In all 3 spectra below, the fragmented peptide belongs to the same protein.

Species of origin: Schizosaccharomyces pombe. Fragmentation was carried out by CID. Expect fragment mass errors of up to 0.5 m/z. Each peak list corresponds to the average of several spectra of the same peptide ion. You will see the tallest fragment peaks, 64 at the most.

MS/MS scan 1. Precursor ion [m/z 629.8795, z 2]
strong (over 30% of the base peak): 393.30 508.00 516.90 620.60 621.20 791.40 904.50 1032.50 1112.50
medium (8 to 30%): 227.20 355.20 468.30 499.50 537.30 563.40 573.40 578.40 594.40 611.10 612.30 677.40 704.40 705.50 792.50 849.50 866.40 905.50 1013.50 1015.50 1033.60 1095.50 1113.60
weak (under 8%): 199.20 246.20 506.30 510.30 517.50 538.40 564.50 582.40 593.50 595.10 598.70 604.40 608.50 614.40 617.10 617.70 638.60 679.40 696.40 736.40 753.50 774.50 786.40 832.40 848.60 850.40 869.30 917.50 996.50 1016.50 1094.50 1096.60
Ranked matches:
1. LLQINNGIFVK (99%)
Labelled peaks: {"199.20": "a(2)", "227.20": "b(2)", "246.20": "y(2)", "355.20": "b(3)", "393.30": "y(3)", "468.30": "b(4)", "506.30": "y(4)", "516.90": "y(9)²⁺", "563.40": "y(5)", "564.50": "y(5) 13C", "573.40": "y(10)²⁺", "582.40": "b(5)", "620.60": "p-H2O²⁺", "677.40": "y(6)", "679.40": "b(6)-NH3", "696.40": "b(6)", "736.40": "b(7)-NH3", "753.50": "b(7)", "791.40": "y(7)", "792.50": "y(7) 13C", "848.60": "b(8)-H2O", "849.50": "b(8)-NH3", "850.40": "b(8)-NH3 13C", "866.40": "b(8)", "904.50": "y(8)", "905.50": "y(8) 13C", "996.50": "b(9)-NH3", "1013.50": "b(9)", "1015.50": "y(9)-NH3", "1016.50": "y(9)-NH3 13C", "1032.50": "y(9)", "1033.60": "y(9) 13C", "1095.50": "b(10)-NH3", "1096.60": "b(10)-NH3 13C", "1112.50": "b(10)", "1113.60": "b(10) 13C"}

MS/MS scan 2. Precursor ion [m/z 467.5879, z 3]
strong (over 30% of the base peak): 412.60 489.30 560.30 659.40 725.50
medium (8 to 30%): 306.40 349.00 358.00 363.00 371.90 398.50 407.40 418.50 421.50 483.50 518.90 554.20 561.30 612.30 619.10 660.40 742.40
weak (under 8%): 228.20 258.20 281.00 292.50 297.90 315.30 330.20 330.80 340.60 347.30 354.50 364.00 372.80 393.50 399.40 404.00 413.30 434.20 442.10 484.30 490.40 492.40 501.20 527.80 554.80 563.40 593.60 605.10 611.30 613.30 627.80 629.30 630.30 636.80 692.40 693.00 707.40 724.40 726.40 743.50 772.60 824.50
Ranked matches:
1. QSREQIVAAAAEK (99%)
Labelled peaks: {"258.20": "y(2)-H2O", "347.30": "y(3)", "371.90": "b(6)²⁺", "421.50": "b(7)²⁺", "483.50": "b(9)-H2O²⁺", "489.30": "y(5)", "490.40": "y(5) 13C", "492.40": "b(9)²⁺", "501.20": "b(4)", "518.90": "b(10)-H2O²⁺", "527.80": "b(10)²⁺", "560.30": "y(6)", "561.30": "y(6) 13C", "563.40": "b(11)²⁺", "611.30": "b(5)-H2O", "612.30": "b(5)-NH3", "613.30": "b(5)-NH3 13C", "629.30": "b(5)", "630.30": "b(5) 13C", "659.40": "y(7)", "660.40": "y(7) 13C", "724.40": "b(6)-H2O", "742.40": "b(6)", "743.50": "b(6) 13C", "772.60": "y(8)"}

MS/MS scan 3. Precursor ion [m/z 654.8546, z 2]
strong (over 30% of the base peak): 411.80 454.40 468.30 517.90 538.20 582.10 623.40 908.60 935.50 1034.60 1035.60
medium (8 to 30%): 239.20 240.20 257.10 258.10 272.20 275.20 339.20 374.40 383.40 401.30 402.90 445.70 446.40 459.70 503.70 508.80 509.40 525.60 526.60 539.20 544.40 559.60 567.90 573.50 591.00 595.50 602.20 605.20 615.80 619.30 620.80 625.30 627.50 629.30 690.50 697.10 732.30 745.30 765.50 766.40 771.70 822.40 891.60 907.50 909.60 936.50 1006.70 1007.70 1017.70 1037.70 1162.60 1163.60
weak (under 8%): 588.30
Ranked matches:
1. RDEHINGLVQK (99%)
Labelled peaks: {"272.20": "b(2)", "275.20": "y(2)", "401.30": "b(3)", "411.80": "b(7)²⁺", "468.30": "b(8)²⁺", "517.90": "b(9)²⁺", "538.20": "b(4)", "544.40": "y(5)", "582.10": "b(10)²⁺", "765.50": "b(6)", "766.40": "b(6) 13C", "822.40": "b(7)", "891.60": "y(8)-NH3", "907.50": "a(8)", "908.60": "y(8)", "909.60": "y(8) 13C", "935.50": "b(8)", "936.50": "b(8) 13C", "1034.60": "b(9)", "1035.60": "b(9) 13C", "1037.70": "y(9)", "1162.60": "b(10)", "1163.60": "b(10) 13C"}

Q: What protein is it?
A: Large ribosomal subunit protein uL30B (rpl702, P25457).

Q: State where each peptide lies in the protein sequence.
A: QSREQIVAAAAEK (28-40), LLQINNGIFVK (115-125), RDEHINGLVQK (238-248).

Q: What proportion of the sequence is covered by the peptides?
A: Of the 250 residues in the protein, the peptides cover 35, or 14%.